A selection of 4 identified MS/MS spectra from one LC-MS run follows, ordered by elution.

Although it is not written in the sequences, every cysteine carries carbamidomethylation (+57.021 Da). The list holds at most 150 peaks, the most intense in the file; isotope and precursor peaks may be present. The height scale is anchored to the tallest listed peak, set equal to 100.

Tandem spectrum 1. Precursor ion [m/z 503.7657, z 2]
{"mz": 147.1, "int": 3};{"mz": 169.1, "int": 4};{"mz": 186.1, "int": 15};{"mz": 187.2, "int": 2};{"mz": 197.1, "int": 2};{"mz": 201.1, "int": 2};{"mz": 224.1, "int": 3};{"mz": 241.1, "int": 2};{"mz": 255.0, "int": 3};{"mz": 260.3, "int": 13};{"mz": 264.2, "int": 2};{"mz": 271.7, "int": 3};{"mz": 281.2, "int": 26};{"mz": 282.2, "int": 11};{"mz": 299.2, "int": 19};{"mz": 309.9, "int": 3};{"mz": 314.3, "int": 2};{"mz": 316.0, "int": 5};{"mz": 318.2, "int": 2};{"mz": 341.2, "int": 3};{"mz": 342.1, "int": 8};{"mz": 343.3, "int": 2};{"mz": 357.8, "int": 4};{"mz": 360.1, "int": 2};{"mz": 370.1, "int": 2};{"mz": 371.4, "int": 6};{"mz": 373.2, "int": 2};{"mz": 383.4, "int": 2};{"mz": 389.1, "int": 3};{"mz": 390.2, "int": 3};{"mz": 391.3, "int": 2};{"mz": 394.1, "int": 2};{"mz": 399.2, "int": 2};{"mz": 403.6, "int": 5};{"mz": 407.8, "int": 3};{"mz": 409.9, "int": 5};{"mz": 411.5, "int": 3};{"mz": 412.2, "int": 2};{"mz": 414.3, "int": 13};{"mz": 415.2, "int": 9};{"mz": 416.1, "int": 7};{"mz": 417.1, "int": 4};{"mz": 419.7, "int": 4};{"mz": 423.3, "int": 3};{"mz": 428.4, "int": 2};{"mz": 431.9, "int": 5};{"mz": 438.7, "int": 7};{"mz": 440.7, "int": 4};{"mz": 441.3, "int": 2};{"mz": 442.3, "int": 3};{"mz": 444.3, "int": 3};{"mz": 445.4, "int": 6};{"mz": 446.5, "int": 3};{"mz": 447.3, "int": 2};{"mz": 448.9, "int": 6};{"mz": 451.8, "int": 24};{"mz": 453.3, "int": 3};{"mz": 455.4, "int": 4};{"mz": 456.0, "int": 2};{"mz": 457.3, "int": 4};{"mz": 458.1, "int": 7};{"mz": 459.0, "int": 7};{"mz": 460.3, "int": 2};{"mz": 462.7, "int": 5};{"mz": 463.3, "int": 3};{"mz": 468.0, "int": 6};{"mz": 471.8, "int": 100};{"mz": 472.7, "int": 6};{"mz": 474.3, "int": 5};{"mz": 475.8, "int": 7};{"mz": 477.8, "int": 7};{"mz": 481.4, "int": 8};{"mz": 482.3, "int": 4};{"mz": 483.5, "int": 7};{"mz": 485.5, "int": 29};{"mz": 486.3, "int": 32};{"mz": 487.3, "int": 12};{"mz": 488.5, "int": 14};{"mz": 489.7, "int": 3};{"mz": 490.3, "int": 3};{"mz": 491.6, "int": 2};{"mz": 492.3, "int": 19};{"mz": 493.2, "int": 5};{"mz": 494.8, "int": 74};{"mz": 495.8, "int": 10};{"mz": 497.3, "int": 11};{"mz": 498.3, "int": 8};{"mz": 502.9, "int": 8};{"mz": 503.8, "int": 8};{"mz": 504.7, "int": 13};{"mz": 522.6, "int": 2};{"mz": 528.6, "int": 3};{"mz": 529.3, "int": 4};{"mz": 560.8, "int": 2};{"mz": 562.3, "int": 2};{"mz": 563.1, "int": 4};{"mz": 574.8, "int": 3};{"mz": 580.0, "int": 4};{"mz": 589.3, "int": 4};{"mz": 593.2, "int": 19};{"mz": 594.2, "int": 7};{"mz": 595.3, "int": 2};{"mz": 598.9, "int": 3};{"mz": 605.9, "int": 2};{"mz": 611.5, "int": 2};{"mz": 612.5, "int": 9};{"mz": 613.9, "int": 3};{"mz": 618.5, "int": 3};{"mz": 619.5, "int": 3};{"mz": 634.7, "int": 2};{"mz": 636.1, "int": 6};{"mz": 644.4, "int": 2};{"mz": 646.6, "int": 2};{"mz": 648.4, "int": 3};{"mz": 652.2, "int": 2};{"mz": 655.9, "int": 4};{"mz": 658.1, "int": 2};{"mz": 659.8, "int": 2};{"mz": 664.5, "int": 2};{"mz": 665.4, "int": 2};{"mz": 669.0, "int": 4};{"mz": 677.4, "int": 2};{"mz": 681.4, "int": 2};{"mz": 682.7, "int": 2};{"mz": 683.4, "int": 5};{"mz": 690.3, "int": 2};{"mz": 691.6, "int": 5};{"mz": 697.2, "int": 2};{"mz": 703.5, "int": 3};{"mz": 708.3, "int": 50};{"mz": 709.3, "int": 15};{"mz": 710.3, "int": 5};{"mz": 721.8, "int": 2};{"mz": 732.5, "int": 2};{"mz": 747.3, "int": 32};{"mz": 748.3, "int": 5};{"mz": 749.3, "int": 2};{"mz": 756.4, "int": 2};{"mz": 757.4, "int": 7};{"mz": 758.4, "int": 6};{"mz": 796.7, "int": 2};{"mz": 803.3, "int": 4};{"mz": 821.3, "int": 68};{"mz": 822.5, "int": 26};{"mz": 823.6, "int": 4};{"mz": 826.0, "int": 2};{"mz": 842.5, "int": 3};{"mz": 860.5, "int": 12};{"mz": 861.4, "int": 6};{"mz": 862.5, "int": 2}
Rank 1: GKLDGM[+15.9949]ELK (firm, 99%)
PTMs: oxidation on M6; Protein: Leucine zipper putative tumor suppressor 1 (Lzts1, P60853); Position in protein: 422-430; Taxon: Mus musculus; Precursor neutral mass: 1005.517 Da; Stretches of unproven order: G1-K2, G5-E7
Interpreted peaks: y1 at 147.1; y2 at 260.3; y5 at 593.2; y6 at 708.3; y7 at 821.3; b2 at 186.1; b3 at 299.2; b4 at 414.3; b7 at 747.3; b8 at 860.5; b2-NH3 at 169.1; b3-H2O at 281.2; b8-H2O at 842.5; p-H2O++ at 494.8; y5 M+1 at 594.2; y6 M+1 at 709.3; b7 M+1 at 748.3; y7 M+1 at 822.5; b8 M+1 at 861.4

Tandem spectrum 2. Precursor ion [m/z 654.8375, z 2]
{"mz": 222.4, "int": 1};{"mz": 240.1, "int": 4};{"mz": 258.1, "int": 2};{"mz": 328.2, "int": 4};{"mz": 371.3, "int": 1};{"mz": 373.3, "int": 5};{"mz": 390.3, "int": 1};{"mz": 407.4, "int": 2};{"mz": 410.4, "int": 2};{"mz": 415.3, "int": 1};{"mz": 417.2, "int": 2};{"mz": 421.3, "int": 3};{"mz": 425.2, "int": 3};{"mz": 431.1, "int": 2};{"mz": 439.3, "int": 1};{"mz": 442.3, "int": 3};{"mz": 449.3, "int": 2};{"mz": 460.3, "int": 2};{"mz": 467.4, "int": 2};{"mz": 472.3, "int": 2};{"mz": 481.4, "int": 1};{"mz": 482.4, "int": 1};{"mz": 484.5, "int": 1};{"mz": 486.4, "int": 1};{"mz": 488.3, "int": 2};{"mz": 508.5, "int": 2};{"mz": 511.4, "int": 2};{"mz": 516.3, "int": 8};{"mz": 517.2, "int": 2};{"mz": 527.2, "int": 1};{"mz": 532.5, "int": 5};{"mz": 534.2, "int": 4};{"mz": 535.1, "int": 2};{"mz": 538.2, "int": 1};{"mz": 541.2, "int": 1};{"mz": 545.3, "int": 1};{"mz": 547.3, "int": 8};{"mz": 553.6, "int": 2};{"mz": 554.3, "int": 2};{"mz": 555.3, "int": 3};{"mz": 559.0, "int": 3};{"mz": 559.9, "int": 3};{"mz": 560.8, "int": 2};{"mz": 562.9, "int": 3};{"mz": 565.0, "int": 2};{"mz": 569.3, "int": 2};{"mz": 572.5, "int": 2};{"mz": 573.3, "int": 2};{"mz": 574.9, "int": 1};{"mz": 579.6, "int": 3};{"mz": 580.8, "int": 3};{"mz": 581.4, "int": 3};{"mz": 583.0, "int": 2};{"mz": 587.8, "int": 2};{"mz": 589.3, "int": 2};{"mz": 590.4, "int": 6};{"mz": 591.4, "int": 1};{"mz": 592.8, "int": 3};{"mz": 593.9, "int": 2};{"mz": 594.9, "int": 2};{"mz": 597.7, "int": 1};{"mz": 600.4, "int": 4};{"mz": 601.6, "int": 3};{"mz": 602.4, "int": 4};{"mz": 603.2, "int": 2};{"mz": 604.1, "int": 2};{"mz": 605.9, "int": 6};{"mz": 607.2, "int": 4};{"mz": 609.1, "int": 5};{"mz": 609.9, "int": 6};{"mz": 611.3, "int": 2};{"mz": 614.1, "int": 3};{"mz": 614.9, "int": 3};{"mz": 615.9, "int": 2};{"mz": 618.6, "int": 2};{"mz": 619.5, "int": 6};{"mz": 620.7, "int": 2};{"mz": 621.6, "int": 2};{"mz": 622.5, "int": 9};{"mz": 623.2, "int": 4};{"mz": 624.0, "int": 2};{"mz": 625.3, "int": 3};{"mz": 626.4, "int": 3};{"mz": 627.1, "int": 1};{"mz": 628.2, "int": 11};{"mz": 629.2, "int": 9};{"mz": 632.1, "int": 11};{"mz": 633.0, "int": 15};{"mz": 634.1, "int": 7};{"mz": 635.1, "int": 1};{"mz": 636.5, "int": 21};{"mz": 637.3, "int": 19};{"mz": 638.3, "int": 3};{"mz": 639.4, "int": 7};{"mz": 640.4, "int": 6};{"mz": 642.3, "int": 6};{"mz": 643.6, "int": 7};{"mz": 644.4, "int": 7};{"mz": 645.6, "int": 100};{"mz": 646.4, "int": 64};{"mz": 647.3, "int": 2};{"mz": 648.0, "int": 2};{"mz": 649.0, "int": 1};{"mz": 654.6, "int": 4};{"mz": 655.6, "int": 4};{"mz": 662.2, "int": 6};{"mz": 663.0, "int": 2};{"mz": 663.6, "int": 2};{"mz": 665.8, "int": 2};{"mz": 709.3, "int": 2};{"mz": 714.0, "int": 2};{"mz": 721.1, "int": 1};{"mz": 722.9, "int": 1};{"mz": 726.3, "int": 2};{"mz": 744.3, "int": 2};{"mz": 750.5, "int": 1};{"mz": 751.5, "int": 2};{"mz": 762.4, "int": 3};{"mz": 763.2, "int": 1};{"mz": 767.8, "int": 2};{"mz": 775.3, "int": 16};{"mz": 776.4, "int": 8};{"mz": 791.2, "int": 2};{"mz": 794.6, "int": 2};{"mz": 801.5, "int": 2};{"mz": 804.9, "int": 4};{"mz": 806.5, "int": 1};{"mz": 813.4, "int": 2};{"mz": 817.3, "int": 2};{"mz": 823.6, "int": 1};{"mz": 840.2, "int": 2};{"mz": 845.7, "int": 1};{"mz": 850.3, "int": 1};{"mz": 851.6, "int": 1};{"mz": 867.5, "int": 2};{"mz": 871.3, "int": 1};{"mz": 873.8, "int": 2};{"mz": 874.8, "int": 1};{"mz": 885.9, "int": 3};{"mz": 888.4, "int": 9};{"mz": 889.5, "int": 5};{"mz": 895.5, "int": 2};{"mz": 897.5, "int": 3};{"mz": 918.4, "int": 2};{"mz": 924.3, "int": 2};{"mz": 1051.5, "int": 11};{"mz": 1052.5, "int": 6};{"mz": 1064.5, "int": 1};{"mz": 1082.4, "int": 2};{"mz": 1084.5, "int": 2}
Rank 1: EKYILDSSPEK (firm, 99%)
PTMs: none; Protein: SH2 domain-containing protein 3C (Sh2d3c, Q9QZS8); Position in protein: 184-194; Taxon: Mus musculus; Precursor neutral mass: 1307.660 Da; Stretches of unproven order: E1-K2, S7-K11
Interpreted peaks: y5 at 547.3; y6 at 662.2; y7 at 775.3; y8 at 888.4; y9 at 1051.5; b4 at 534.2; b6 at 762.4; b2-H2O at 240.1; b4-H2O at 516.3; p-H2O++ at 645.6; y7 M+1 at 776.4; y8 M+1 at 889.5; y9 M+1 at 1052.5

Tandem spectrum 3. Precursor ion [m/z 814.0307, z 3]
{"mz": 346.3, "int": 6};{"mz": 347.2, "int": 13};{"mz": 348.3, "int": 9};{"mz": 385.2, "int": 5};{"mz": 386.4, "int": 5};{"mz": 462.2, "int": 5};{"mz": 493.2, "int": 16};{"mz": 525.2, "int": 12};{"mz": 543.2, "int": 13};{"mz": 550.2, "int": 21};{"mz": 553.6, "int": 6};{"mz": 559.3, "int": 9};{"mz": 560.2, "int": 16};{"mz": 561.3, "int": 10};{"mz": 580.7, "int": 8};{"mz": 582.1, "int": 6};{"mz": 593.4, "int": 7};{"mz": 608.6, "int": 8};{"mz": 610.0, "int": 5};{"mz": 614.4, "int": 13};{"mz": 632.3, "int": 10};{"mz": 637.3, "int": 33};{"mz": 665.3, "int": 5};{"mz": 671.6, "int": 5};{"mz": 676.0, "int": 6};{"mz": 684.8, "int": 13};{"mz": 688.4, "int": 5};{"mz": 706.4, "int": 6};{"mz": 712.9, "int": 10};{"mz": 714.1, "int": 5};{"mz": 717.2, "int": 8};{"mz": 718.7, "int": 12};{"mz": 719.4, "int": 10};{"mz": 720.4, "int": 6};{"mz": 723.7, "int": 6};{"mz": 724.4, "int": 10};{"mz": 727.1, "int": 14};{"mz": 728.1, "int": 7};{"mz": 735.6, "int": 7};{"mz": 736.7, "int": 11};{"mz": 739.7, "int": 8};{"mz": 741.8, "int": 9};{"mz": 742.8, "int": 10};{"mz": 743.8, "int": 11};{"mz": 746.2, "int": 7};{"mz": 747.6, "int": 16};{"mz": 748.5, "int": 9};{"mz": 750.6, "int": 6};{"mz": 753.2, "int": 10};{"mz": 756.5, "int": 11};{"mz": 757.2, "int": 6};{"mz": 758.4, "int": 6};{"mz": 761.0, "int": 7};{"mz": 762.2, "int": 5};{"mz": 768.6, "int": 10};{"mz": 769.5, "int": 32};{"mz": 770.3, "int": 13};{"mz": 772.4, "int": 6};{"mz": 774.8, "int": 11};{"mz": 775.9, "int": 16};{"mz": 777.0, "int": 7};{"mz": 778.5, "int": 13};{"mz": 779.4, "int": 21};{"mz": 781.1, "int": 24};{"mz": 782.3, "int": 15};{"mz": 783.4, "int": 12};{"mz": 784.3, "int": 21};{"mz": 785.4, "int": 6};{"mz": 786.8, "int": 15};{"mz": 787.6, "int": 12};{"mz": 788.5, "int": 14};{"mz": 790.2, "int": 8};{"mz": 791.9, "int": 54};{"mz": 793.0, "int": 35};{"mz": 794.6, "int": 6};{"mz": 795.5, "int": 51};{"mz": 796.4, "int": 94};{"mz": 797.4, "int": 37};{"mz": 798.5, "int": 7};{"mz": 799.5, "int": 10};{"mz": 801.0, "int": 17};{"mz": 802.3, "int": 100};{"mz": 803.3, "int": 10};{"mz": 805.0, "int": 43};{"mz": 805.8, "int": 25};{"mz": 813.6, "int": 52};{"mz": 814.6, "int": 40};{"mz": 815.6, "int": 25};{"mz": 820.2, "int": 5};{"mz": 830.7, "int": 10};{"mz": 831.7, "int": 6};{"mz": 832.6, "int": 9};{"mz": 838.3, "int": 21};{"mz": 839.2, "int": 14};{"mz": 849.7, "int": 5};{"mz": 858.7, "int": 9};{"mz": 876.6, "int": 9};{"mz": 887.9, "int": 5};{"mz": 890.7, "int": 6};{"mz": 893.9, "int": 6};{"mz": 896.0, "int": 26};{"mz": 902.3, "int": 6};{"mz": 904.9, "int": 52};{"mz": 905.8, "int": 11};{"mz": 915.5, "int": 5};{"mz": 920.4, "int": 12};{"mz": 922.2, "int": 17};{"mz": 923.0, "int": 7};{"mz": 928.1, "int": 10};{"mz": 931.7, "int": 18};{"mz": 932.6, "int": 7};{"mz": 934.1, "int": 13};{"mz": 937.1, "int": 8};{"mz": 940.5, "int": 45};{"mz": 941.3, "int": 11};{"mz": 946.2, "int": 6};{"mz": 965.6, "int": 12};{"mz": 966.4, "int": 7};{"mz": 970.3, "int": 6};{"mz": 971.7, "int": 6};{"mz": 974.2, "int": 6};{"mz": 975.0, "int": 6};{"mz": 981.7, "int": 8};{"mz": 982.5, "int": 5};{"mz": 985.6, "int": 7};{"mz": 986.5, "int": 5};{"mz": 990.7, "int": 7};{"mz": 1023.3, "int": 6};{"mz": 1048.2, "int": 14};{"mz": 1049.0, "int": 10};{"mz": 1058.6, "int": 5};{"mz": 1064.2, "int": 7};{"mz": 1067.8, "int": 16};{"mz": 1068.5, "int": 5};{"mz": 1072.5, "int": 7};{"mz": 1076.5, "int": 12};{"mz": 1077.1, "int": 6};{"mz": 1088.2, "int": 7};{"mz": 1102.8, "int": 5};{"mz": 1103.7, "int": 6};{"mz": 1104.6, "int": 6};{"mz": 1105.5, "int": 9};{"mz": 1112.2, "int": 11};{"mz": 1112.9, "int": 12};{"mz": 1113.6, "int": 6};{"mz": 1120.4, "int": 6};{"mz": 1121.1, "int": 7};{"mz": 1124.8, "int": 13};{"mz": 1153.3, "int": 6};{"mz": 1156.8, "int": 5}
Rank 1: SISSSVAGNSGGYGGSSFGGSSGFGGGR (firm, 99%)
PTMs: none; Protein: Keratin, type II cytoskeletal 2 epidermal (Krt2, Q3TTY5); Position in protein: 73-100; Taxon: Mus musculus; Precursor neutral mass: 2439.070 Da; Stretches of unproven order: S1-S5, N9-S10, Y13-G14, G15-S16, S17-F18, G26-R28
Interpreted peaks: y4 at 346.3; y5 at 493.2; y6 at 550.2; y8 at 724.4; y9 at 781.1; y10 at 838.3; y12 at 1072.5; y14++ at 608.6; y16++ at 718.7; y17++ at 747.6; y18++ at 775.9; y20++ at 876.6; y21++ at 904.9; y22++ at 940.5; b5 at 462.2; b7 at 632.3; b16++ at 684.8; b18++ at 802.3; b24++ at 1048.2; b25++ at 1076.5; y7 or y15++ at 637.3; y10 M+1 at 839.2

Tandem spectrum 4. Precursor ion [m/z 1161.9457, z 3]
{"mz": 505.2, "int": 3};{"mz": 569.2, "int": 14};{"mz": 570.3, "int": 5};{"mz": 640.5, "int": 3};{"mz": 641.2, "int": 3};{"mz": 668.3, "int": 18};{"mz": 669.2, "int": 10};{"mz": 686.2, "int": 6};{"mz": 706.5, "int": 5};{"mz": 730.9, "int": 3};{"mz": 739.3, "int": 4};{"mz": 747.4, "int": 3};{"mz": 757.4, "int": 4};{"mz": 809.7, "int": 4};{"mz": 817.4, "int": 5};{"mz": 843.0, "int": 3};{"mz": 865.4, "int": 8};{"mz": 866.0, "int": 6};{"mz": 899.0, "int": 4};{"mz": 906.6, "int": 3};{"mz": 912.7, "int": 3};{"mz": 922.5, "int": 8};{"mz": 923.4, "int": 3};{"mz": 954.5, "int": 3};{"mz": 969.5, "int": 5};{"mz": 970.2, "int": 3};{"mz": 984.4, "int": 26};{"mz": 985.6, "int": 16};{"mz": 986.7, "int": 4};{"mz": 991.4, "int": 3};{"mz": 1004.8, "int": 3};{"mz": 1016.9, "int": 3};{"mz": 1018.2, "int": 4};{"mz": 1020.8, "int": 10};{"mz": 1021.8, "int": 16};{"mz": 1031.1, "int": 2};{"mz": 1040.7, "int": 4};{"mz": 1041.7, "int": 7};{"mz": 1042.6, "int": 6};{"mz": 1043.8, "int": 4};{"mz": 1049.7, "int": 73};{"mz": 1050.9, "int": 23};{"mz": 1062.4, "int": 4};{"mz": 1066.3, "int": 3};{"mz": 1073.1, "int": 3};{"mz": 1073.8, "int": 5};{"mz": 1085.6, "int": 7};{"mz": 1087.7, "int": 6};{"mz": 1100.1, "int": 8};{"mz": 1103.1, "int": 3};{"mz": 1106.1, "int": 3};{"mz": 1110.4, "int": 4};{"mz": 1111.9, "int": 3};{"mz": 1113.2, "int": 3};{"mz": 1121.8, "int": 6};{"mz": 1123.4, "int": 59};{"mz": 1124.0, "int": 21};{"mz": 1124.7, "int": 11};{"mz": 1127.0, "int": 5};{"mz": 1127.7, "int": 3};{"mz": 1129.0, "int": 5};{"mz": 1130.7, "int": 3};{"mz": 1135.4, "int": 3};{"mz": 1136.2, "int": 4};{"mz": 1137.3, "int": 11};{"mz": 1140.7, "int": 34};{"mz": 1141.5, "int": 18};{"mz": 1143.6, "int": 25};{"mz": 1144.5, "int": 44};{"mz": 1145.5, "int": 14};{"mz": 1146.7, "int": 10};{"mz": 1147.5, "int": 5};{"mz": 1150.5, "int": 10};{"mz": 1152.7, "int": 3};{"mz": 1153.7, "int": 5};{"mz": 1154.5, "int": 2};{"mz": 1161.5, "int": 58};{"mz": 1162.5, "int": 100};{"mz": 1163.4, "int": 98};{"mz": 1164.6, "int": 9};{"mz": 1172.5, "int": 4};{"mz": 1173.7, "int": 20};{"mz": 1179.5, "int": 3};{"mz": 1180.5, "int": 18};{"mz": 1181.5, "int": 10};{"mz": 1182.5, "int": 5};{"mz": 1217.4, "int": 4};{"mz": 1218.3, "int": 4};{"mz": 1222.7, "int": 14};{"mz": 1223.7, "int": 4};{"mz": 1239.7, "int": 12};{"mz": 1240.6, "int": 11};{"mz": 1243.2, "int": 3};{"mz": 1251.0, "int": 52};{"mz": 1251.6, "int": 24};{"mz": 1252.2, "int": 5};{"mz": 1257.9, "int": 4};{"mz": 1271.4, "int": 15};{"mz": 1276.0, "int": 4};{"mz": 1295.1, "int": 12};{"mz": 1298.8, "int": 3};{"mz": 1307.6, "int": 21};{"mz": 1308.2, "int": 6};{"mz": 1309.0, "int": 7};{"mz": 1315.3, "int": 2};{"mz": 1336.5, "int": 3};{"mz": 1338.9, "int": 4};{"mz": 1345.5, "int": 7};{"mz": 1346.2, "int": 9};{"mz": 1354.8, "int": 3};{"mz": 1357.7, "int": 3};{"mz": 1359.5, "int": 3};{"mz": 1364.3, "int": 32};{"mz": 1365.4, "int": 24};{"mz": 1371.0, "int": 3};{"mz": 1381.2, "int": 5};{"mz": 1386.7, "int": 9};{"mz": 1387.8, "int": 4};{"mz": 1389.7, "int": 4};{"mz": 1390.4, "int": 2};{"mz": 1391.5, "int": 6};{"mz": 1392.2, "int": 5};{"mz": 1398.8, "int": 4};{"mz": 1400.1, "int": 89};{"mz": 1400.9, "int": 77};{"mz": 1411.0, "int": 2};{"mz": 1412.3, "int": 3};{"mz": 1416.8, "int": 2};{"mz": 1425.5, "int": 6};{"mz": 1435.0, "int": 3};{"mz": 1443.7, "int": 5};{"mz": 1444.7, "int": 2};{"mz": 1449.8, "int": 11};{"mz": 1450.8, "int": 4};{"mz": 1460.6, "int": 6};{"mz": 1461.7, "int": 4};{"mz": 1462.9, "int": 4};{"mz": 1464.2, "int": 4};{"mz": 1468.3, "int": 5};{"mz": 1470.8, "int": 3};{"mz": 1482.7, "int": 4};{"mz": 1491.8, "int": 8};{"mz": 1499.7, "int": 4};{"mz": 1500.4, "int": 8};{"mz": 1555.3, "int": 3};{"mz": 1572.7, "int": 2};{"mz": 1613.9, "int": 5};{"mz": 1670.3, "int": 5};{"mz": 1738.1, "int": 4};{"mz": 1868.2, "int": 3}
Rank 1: [-17.0265]-QNLM[+15.9949]TVANLGVVFGPTLLRPQEETVAAIM[+15.9949]DIK (good, 90%)
PTMs: cyclisation to pyroglutamate on the N-terminus, oxidation on M4 and oxidation on M29; Protein: Rho GTPase-activating protein 26 (Arhgap26, Q6ZQ82); Position in protein: 520-551; Taxon: Mus musculus; Precursor neutral mass: 3482.815 Da; Stretches of unproven order: Q1-V6, G10-V11, G14-L17, L18-R19, P20-A26, A27-K32
Interpreted peaks: y6 at 706.5; y13 at 1460.6; y15++ at 865.4; y19++ at 1049.7; y20++ at 1123.4; y23++ at 1251.0; y24++ at 1307.6; y25++ at 1364.3; y26++ at 1400.1; b6 at 686.2; b7 at 757.4; b9 at 984.4; b11 at 1140.7; b12 at 1239.7; b13 at 1386.7; b5-H2O at 569.2; b6-H2O at 668.3; b6-H2O M+1 at 669.2; b9 M+1 at 985.6; b11 M+1 at 1141.5; b12 M+1 at 1240.6; b13 M+1 at 1387.8; y13 M+1 at 1461.7

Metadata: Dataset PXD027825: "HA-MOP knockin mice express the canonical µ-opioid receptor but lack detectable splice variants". The origin of the sample is Mus musculus. Recorded for this sample: material: brain HA immunoprecipitate, HA-MOP gel band; genotype: HA-MOP knock-in (HA-tagged Oprm1); treatment: fentanyl; dose: 300 µg/kg i.p; time: 15 min; extract: anti-HA immunoprecipitation, in-gel tryptic digest. The sample was digested using trypsin. Fragmentation: CID; instrument: LTQ Orbitrap Velos. MS2 resolution: low (0.5 m/z tolerance).